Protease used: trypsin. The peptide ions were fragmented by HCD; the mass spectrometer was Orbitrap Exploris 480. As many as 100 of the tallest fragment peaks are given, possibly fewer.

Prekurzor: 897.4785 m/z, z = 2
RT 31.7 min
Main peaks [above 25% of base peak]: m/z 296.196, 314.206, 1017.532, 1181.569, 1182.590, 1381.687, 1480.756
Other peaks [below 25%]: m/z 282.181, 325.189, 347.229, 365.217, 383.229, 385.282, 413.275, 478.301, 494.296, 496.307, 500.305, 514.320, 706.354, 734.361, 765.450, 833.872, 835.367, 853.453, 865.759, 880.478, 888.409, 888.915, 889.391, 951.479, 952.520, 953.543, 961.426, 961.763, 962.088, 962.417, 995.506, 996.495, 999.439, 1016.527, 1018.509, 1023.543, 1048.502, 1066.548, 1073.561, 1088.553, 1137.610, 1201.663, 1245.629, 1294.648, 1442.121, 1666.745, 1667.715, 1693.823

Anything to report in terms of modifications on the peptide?
No, there is none to report.

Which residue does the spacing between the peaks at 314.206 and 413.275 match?
Gap 99.069: valine (V), residue mass 99.068.

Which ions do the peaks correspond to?
y3 +VTK 347.229
y4 +F 494.296
y7 +SAL 765.450
y8 +D 880.478
y9 +D 995.506
y10 +A 1066.548
y11 +D 1181.569
y12 +L 1294.648
y13 +S 1381.687
y14 +V 1480.756
b3 +VTL 314.206
b4 +V 413.275
b5 +S 500.305
b3-H2O 296.196
a4 385.282

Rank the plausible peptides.
VTLVSLDADDSALFVTK (99%)

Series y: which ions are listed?
y3, y4, y7, y8, y9, y10, y11, y12, y13 and y14.

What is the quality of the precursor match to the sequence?
The mass error is -1.9 ppm, as the calculated m/z is 897.4802.

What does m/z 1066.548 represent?
m/z 1066.548 is labelled y10, which refers to the last 10 residues (ADDSALFVTK), charge 1+.

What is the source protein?
Amino acid adenylation domain-containing protein (HNV28_06900, A0A7Y4IEY4), residues 191 to 207.